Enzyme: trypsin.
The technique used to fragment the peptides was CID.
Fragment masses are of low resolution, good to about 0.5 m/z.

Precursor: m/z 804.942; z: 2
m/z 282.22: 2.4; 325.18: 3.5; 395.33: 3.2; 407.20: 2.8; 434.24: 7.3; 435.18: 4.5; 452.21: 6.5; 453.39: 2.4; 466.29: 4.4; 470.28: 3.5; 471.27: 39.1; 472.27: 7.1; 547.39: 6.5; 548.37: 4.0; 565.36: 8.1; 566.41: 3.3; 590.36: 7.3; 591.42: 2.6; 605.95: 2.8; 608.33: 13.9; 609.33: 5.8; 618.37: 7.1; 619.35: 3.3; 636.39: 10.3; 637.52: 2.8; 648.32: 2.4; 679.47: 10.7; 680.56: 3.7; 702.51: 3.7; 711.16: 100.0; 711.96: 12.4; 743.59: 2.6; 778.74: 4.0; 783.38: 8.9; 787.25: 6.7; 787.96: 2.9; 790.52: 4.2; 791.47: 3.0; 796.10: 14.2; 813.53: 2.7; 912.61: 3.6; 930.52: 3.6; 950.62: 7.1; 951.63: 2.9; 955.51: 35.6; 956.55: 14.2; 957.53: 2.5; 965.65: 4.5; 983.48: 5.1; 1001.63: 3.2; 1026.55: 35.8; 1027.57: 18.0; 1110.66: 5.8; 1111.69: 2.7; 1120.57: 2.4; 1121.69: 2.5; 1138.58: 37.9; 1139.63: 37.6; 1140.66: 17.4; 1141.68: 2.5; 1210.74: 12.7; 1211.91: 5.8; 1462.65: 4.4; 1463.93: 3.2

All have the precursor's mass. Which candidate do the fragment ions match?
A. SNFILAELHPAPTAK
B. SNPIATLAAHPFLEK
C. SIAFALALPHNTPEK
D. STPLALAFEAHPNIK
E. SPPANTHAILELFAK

Result: D, STPLALAFEAHPNIK. The matched b and y ions number 1 for A, 2 for B, 3 for C, 15 for D and 3 for E.

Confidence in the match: confident
Assignments: 711.16 [y13++] | 471.27 [y4] | 1138.58 [b11] | 1139.63 [y10] | 1026.55 [y9] | 955.51 [y8] | 1027.57 [y9 isotope] | 1140.66 [y10 isotope] | 796.10 [precursor-H2O++] | 956.55 [y8 isotope] | 608.33 [y5] | 1210.74 [y11] | 679.47 [y6] | 636.39 [b7-H2O] | 783.38 [b8-H2O] | 565.36 [b6-H2O] | 590.36 [y5-H2O] | 472.27 [y4 isotope] | 452.21 [b5-H2O] | 609.33 [y5 isotope] | 1211.91 [y11 isotope] | 1110.66 [a11] | 983.48 [b10-H2O] | 1462.65 [b14] | 790.52 [y7-H2O] | 680.56 [y6 isotope] | 930.52 [b9] | 912.61 [b9-H2O] | 470.28 [b5] | 566.41 [b6-H2O isotope] | 1001.63 [b10] | 637.52 [b7-H2O isotope] | 605.95 [y11++] | 1121.69 [y10-H2O] | 453.39 [b5-H2O isotope] | 1120.57 [b11-H2O]